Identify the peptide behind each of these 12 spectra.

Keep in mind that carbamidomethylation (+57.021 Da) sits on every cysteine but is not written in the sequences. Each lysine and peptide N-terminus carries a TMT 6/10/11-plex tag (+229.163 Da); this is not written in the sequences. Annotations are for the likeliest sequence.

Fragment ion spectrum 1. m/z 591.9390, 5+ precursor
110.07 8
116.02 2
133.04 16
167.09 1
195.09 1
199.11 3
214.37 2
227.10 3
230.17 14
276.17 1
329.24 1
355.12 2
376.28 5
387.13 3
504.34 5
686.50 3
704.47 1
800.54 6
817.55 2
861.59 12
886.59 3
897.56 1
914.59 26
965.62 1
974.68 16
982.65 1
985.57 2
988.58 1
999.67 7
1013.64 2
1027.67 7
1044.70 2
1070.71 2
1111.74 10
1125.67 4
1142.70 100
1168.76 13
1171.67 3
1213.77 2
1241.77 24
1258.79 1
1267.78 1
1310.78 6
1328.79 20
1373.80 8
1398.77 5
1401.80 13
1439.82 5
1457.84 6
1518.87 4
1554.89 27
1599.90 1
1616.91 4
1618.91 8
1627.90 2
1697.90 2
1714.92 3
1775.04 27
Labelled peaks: 376.28: y1, 504.34: y2, 861.59: y3, 974.68: y4, 1111.74: y5, 1168.76: y6, 1328.79: y7, 1457.84: y8, 1554.89: y9, 1714.92: y10, 329.24: b1, 686.50: b2, 800.54: b3, 914.59: b4, 1027.67: b5, 1142.70: b6, 1241.77: b7, 1401.80: b8, 1627.90: b10, 1439.82: y8-H2O, 1697.90: y10-NH3, 897.56: b4-NH3, 1125.67: b6-NH3, 886.59: a4, 999.67: a5, 1213.77: a7, 1373.80: a8, 1599.90: a10, 167.09: internal GH-CO, 195.09: internal GH, 199.11: internal PE-CO, 227.10: internal PE, 355.12: internal CGH, 387.13: internal CPE, 110.07: immonium H, 133.04: immonium C(cam), 230.17: cleaved tag
Possible sequences:
1) VKNNIDVCPECGHLKQK - 99%

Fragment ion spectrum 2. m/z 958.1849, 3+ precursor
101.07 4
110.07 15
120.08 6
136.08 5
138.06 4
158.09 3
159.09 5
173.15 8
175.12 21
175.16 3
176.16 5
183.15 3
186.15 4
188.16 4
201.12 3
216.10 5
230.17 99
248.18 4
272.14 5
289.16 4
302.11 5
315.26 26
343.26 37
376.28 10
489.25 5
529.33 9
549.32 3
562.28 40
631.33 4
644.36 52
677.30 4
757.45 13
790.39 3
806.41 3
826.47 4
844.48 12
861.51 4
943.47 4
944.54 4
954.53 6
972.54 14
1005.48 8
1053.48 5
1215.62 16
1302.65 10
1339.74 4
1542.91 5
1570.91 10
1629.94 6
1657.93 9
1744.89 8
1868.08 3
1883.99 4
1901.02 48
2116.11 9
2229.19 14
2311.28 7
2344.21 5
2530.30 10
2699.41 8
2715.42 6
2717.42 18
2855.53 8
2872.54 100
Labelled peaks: 175.12: y1, 289.16: y2, 562.28: y4, 677.30: y5, 790.39: y6, 1005.48: y8, 1215.62: y10, 1302.65: y11, 1901.02: y15, 2116.11: y17, 2229.19: y18, 2344.21: y19, 2530.30: y20, 343.26: b1, 529.33: b2, 644.36: b3, 757.45: b4, 844.48: b5, 972.54: b6, 1570.91: b10, 1657.93: b11, 1868.08: b13, 2311.28: b17, 158.09: y1-NH3, 272.14: y2-NH3, 1883.99: y15-NH3, 826.47: b5-H2O, 954.53: b6-H2O, 315.26: a1, 944.54: a6, 1542.91: a10, 1629.94: a11, 2872.54: precursor, 201.12: internal IS, 216.10: internal SQ, 302.11: internal WD, 101.07: immonium Q, 159.09: immonium W, 230.17: cleaved tag
Possible sequences:
1) IWDISQPGSKSPISQLDCLNR - 99%

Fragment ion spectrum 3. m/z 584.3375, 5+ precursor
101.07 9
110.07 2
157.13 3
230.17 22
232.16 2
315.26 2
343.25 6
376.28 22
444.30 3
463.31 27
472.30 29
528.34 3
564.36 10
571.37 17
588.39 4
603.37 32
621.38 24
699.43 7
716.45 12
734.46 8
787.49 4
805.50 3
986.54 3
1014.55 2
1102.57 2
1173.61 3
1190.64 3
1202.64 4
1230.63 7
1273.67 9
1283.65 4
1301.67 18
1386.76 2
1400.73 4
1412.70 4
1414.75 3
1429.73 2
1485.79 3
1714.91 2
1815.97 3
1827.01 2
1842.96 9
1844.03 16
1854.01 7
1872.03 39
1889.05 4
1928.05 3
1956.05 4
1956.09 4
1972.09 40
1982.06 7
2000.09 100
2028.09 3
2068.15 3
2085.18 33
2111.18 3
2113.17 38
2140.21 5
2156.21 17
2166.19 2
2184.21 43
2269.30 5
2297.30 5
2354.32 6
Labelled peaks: 376.28: y1, 463.31: y2, 232.16: y2²⁺, 564.36: y3, 621.38: y4, 734.46: y5, 805.50: y6, 343.25: b1, 472.30: b2, 571.37: b3, 699.43: b4, 986.54: b7, 1400.73: b10, 1872.03: b12, 2000.09: b13, 2113.17: b14, 2184.21: b15, 2297.30: b16, 2354.32: b17, 603.37: y4-H2O, 716.45: y5-H2O, 787.49: y6-H2O, 1854.01: b12-H2O, 1982.06: b13-H2O, 2166.19: b15-H2O, 315.26: a1, 444.30: a2, 1844.03: a12, 1972.09: a13, 2085.18: a14, 2156.21: a15, 2269.30: a16, 101.07: immonium Q, 230.17: cleaved tag
Possible sequences:
1) LEVQATDREENKQIALGTSK - 99%

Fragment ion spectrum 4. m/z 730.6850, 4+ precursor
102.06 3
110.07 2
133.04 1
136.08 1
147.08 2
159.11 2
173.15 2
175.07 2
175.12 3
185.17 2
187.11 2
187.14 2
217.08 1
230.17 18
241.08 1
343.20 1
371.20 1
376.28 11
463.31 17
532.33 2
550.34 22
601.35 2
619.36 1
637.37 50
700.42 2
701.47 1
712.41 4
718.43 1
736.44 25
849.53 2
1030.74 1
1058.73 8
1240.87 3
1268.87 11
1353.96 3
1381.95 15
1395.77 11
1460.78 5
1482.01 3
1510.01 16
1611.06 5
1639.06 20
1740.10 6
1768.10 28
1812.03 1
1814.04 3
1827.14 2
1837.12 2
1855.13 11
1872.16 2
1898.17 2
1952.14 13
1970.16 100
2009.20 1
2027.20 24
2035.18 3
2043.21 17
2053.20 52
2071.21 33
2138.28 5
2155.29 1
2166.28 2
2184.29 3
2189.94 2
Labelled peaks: 376.28: y1, 463.31: y2, 550.34: y3, 637.37: y4, 736.44: y5, 849.53: y6, 701.47: b2, 1058.73: b3, 1268.87: b5, 1381.95: b6, 1510.01: b7, 1639.06: b8, 1768.10: b9, 1855.13: b10, 1970.16: b11, 2071.21: b12, 2184.29: b13, 532.33: y3-H2O, 619.36: y4-H2O, 718.43: y5-H2O, 1837.12: b10-H2O, 1952.14: b11-H2O, 2053.20: b12-H2O, 2166.28: b13-H2O, 1030.74: a3, 1240.87: a5, 1353.96: a6, 1482.01: a7, 1611.06: a8, 1740.10: a9, 1827.14: a10, 2043.21: a12, 147.08: internal SS-CO, 159.11: internal VS-CO, 175.07: internal SS, 187.11: internal VS, 217.08: internal ES, 371.20: internal IQE, 102.06: immonium E, 230.17: cleaved tag
Possible sequences:
1) NKKPLIQEESDTIVSSSK - 99%

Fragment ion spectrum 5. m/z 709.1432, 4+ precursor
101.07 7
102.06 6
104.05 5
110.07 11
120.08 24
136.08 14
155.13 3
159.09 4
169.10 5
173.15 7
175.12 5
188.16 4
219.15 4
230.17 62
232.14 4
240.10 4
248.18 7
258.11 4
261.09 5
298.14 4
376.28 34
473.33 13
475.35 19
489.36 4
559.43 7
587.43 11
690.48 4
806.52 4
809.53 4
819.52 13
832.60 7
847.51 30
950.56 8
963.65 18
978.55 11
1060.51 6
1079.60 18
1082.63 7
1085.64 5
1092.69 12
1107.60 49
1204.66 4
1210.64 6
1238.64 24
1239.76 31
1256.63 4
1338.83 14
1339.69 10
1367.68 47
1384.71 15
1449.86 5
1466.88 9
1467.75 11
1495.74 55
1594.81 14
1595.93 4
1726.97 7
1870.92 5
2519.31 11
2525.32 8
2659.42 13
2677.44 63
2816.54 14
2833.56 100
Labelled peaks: 376.28: y1, 475.35: y2, 832.60: y3, 963.65: y4, 1092.69: y5, 1239.76: y6, 1338.83: y7, 1466.88: y8, 1595.93: y9, 1726.97: y10, 587.43: b1, 847.51: b3, 978.55: b4, 1107.60: b5, 1238.64: b6, 1367.68: b7, 1495.74: b8, 1594.81: b9, 1870.92: b11, 1449.86: y8-NH3, 559.43: a1, 690.48: a2, 819.52: a3, 950.56: a4, 1079.60: a5, 1210.64: a6, 1339.69: a7, 1467.75: a8, 2833.56: precursor, 240.10: internal EQ-H2O, 258.11: internal EQ, 261.09: internal ME, 101.07: immonium Q, 102.06: immonium E, 104.05: immonium M, 120.08: immonium F, 230.17: cleaved tag
Possible sequences:
1) KMEMEMEQVFEMKVK - 99%

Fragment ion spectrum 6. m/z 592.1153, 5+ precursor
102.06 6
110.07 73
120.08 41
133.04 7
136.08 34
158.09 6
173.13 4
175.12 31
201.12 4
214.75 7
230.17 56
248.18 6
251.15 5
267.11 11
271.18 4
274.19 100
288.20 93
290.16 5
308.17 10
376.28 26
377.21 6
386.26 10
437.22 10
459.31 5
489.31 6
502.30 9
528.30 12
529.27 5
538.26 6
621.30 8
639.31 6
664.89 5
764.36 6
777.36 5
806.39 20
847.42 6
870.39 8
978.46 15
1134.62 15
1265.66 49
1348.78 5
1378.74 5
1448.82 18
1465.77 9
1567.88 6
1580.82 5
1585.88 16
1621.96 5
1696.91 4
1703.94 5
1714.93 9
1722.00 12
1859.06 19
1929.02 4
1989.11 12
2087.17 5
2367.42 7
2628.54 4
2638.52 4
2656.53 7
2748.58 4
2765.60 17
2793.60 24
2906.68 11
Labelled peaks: 175.12: y1, 274.19: y2, 1722.00: y11, 1859.06: y12, 2087.17: y14, 377.21: b1, 870.39: b5, 158.09: y1-NH3, 528.30: b3-CH4SO, 806.39: b5-CH4SO, 102.06: immonium E, 110.07: immonium H, 136.08: immonium Y, 230.17: cleaved tag
Possible sequences:
1) M[Oxidation]TNYDVEHTIKKEMSGDVR - 90%

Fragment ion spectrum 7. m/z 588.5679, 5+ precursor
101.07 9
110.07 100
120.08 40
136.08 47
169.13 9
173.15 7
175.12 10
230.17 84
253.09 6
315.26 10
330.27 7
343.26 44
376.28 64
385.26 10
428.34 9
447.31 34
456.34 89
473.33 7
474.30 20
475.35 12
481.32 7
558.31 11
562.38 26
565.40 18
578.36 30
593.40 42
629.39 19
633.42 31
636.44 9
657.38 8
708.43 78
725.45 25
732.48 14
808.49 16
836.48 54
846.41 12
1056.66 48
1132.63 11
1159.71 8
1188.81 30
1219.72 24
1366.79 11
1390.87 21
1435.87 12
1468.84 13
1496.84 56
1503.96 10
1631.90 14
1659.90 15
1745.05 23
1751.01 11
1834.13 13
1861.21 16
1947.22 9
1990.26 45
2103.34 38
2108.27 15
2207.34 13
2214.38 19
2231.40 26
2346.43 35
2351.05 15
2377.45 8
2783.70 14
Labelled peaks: 376.28: y1, 475.35: y2, 562.38: y3, 633.42: y4, 732.48: y5, 1188.81: y7, 1390.87: y9, 1503.96: y10, 1861.21: y11, 1990.26: y12, 2103.34: y13, 2231.40: y14, 2346.43: y15, 343.26: b1, 456.34: b2, 593.40: b3, 708.43: b4, 836.48: b5, 1435.87: b8, 1751.01: b11, 2108.27: b12, 2207.34: b13, 2377.45: b15, 2214.38: y14-NH3, 315.26: a1, 428.34: a2, 565.40: a3, 808.49: a5, 253.09: internal HD, 101.07: immonium Q, 110.07: immonium H, 230.17: cleaved tag
Possible sequences:
1) LLHDQIEKLSDKVVASVK - 99%

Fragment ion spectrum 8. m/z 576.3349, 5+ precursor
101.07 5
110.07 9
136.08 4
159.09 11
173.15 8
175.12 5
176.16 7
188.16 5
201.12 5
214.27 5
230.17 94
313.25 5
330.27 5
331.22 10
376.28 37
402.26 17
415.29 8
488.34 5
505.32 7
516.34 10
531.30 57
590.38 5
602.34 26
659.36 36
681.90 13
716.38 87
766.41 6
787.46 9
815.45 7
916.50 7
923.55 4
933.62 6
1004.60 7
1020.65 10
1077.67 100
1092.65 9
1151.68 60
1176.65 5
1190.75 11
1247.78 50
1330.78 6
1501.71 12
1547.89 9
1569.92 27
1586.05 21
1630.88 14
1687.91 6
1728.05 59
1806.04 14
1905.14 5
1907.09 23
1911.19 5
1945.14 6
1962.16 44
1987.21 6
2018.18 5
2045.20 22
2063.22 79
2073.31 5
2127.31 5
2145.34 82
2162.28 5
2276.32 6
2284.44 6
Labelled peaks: 376.28: y1, 505.32: y2, 933.62: y4, 1020.65: y5, 1077.67: y6, 1190.75: y7, 1247.78: y8, 681.90: y9²⁺, 1547.89: y11, 1905.14: y12, 1962.16: y13, 2063.22: y14, 2162.28: y15, 2276.32: y17, 331.22: b1, 402.26: b2, 531.30: b3, 602.34: b4, 659.36: b5, 716.38: b6, 815.45: b7, 916.50: b8, 1330.78: b10, 1630.88: b13, 1687.91: b14, 1945.14: y13-NH3, 2045.20: y14-H2O, 201.12: internal VT, 415.29: internal GK, 516.34: internal TGK, 101.07: immonium Q, 230.17: cleaved tag
Possible sequences:
1) TAEAGGVTGKGQDGIGSKAEK - 99%

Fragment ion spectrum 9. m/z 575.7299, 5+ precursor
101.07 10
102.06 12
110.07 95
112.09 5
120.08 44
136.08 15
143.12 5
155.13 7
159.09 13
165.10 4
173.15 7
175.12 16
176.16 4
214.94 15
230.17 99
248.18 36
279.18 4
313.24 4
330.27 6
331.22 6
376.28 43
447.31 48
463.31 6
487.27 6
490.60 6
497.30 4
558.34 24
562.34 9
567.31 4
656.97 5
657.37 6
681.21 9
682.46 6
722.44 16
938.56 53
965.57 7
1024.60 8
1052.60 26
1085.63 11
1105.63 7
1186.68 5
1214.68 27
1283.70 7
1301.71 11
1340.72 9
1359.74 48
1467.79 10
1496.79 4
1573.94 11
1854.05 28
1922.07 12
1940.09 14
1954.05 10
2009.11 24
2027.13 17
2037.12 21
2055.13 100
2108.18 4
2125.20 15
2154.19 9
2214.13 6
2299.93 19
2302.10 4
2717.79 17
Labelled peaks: 376.28: y1, 447.31: y2, 722.44: y4, 938.56: b6, 1085.63: b7, 1214.68: b8, 1301.71: b9, 1940.09: b13, 558.34: y3-NH3, 497.30: b2-NH3, 1283.70: b9-H2O, 1340.72: b10-H2O, 1922.07: b13-H2O, 2037.12: b14-NH3, 1186.68: a8, 101.07: immonium Q, 102.06: immonium E, 110.07: immonium H, 112.09: immonium R-NH3, 120.08: immonium F, 230.17: cleaved tag
Possible sequences:
1) RQPVLDFESGHKSNVFQAK - 90%

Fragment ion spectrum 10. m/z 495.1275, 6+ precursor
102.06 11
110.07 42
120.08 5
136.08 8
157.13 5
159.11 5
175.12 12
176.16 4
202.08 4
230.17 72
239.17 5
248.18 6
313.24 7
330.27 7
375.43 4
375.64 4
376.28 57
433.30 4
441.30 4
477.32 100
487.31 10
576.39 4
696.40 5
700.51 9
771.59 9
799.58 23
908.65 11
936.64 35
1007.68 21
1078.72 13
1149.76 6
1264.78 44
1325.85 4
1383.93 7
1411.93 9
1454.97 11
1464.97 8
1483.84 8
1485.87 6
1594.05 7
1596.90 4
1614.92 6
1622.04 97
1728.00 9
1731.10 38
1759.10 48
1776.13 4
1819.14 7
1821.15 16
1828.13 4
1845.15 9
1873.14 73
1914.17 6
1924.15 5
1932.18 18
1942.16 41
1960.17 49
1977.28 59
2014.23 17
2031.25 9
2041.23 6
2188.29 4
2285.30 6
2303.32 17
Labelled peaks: 376.28: y1, 477.32: y2, 239.17: y2²⁺, 576.39: y3, 700.51: b2, 799.58: b3, 936.64: b4, 1007.68: b5, 1078.72: b6, 1149.76: b7, 1264.78: b8, 1622.04: b9, 1759.10: b10, 1873.14: b11, 1960.17: b12, 2188.29: b14, 2303.32: b15, 1942.16: b12-H2O, 2041.23: b13-H2O, 2285.30: b15-H2O, 771.59: a3, 908.65: a4, 1594.05: a9, 1731.10: a10, 1845.15: a11, 1932.18: a12, 202.08: internal NS, 696.40: internal KHNS, 102.06: immonium E, 110.07: immonium H, 230.17: cleaved tag
Possible sequences:
1) IKVHAAADKHNSVEDSVTK - 99%

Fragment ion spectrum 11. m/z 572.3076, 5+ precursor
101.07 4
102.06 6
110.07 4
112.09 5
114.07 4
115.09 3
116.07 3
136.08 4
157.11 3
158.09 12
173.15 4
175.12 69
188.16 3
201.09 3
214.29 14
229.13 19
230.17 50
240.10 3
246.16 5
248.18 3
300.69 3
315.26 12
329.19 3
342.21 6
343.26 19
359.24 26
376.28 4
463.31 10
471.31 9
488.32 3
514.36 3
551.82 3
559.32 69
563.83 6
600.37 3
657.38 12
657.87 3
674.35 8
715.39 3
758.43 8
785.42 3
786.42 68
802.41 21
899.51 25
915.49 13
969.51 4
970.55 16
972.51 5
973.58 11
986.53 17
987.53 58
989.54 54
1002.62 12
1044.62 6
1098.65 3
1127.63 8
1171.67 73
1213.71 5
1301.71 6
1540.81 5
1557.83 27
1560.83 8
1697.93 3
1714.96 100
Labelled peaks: 376.28: y1, 463.31: y2, 600.37: y3, 300.69: y3²⁺, 973.58: b5, 1044.62: b6, 1301.71: b8, 715.39: b9²⁺, 1557.83: b10, 1540.81: b10-NH3, 101.07: immonium Q, 102.06: immonium E, 110.07: immonium H, 230.17: cleaved tag
Possible sequences:
1) ADAEKAQEQQQQMAELHSK - 90%

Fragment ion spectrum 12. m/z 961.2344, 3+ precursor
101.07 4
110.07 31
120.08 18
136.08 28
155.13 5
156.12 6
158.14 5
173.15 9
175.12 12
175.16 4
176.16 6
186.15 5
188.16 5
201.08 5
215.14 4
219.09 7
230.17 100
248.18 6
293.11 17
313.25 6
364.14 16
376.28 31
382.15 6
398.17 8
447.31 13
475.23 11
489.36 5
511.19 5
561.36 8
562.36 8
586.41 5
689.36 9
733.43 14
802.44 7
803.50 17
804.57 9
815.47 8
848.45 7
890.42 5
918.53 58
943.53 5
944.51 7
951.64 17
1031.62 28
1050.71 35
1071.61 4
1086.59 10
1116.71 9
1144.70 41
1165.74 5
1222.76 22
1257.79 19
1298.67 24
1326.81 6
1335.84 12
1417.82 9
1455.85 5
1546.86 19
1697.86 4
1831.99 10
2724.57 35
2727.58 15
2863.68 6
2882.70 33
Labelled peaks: 376.28: y1, 447.31: y2, 804.57: y3, 951.64: y4, 1050.71: y5, 1165.74: y6, 1222.76: y7, 1335.84: y8, 803.50: b3, 918.53: b4, 1031.62: b5, 1144.70: b6, 1257.79: b7, 1417.82: b8, 1546.86: b9, 1831.99: b12, 1116.71: a6, 120.08: immonium F, 230.17: cleaved tag
Possible sequences:
1) TKDDIIICEIGDVFKAK - 99%

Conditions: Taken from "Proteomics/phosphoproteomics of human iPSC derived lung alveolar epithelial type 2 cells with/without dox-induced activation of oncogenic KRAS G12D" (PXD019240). The origin of the sample is Homo sapiens. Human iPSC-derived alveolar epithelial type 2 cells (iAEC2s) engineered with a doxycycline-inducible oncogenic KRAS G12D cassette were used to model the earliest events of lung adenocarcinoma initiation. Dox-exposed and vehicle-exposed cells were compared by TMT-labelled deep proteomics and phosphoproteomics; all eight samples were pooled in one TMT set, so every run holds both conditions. The digestion used trypsin. MS used: Q Exactive HF-X. Peaks come from MaxQuant's processed lists, in which most multiply charged fragments are given as 1+.